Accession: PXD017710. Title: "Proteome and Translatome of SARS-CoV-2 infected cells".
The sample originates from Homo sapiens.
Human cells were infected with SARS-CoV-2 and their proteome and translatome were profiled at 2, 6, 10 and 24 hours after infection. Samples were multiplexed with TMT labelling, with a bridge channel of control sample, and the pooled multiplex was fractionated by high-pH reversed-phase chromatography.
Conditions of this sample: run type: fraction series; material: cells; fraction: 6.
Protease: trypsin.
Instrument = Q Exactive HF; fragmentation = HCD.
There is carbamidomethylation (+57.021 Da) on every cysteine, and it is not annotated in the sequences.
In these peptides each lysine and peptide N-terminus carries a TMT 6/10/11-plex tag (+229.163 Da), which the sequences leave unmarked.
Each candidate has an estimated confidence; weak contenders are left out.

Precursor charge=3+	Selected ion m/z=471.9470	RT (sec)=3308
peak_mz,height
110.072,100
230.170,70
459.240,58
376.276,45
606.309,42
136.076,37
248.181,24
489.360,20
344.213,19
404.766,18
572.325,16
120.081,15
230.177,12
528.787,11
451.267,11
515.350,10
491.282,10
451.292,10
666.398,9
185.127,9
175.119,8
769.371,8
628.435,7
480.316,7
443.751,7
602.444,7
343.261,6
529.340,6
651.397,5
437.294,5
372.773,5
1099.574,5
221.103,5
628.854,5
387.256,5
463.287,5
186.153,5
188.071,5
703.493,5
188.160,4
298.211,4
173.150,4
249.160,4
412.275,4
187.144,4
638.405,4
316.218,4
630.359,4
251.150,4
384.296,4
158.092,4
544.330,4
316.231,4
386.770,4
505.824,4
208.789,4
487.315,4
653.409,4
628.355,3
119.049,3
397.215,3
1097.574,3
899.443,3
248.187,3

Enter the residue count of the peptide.
7 residues long.

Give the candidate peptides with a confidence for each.
NFDYLRK
Reliability: 95%

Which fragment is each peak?
376.276 (y1), 404.766 (y4^2+), 344.213 (b1), 491.282 (b2), 606.309 (b3), 769.371 (b4), 515.350 (y2-NH3), 628.435 (y3-NH3), 316.218 (a1), 463.287 (a2), 120.081 (imm(F)), 136.076 (imm(Y)), 230.170 (tag ion)

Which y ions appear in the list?
y1 and y4.

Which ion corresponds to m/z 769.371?
Identity of m/z 769.371: b4 - the first 4 residues (NFDY), charge 1+.

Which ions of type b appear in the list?
b1, b2, b3 and b4.